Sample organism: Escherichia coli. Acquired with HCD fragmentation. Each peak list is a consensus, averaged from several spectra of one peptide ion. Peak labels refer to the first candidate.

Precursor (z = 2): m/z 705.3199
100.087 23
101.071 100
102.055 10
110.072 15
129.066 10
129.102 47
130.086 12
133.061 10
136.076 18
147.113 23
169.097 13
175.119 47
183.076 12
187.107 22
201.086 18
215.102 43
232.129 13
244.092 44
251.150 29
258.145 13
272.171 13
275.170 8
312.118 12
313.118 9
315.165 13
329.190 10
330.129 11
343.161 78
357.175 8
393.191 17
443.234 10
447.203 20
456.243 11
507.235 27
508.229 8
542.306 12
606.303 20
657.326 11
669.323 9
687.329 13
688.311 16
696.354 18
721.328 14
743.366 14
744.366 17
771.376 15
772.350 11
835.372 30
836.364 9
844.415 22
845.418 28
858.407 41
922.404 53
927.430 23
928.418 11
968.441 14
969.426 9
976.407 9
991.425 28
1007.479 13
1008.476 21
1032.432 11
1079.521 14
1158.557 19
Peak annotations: y1 +R (175.119), y3 +AM(ox) (393.191), y4 +N (507.235), y5 +V (606.303), y6 +D (721.328), y7 +N (835.372), y8 +S (922.404), b2 +VD (215.102), b3 +Q (343.161), y3-64 (329.190), y4-64 (443.234), y5-64 (542.306), y6-64 (657.326), y7-64 (771.376), y8-64 (858.407), a2 (187.107), a3 (315.165), Imm-Q (101.071), y7 13C (836.364)
Best candidate: VDQL(diox)SNDVNAM(ox)R (very high, 99%)
Mods: dioxidation on L4 and oxidation on M11
Chemical formula: C54H92N18O24S
Share of listed intensity explained: 44%
Bonds covered: 9 of 11
Protein: Major outer membrane lipoprotein Lpp (lpp, P69776)